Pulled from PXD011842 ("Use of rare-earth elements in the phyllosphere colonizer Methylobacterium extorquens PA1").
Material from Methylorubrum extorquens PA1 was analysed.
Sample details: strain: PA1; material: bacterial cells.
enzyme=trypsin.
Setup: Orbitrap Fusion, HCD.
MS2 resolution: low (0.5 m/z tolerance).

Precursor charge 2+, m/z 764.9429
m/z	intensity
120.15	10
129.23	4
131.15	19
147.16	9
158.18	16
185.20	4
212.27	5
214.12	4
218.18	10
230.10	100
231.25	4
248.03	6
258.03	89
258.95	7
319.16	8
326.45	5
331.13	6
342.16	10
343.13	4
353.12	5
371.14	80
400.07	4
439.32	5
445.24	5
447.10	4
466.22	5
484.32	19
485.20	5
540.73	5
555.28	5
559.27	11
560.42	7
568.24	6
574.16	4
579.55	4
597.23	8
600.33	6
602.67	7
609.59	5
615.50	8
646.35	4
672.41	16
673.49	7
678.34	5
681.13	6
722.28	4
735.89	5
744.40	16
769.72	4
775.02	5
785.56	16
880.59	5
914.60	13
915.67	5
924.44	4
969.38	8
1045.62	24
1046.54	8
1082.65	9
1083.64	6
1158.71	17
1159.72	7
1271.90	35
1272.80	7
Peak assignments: 147.16 -> y1 +K | 218.18 -> y2 +A | 331.13 -> y3 +I | 445.24 -> y4 +N | 559.27 -> y5 +N | 672.41 -> y6 +I | 785.56 -> y7 +L | 914.60 -> y8 +E | 1045.62 -> y9 +M | 1158.71 -> y10 +I | 1271.90 -> y11 +L | 258.03 -> b2 +[+57.0215]-TV | 371.14 -> b3 +L | 484.32 -> b4 +I | 615.50 -> b5 +M | 744.40 -> b6 +E | 129.23 -> y1-H2O | 131.15 -> a1 | 230.10 -> a2 | 485.20 -> b4 13C | 673.49 -> y6 13C | 915.67 -> y8 13C | 1046.54 -> y9 13C | 1159.72 -> y10 13C | 1272.80 -> y11 13C
Putative peptide: [+57.0215]-TVLIMELINNIAK - 0.65; alternatively something unlisted - 0.35
Measured neutral mass: 1527.871 Da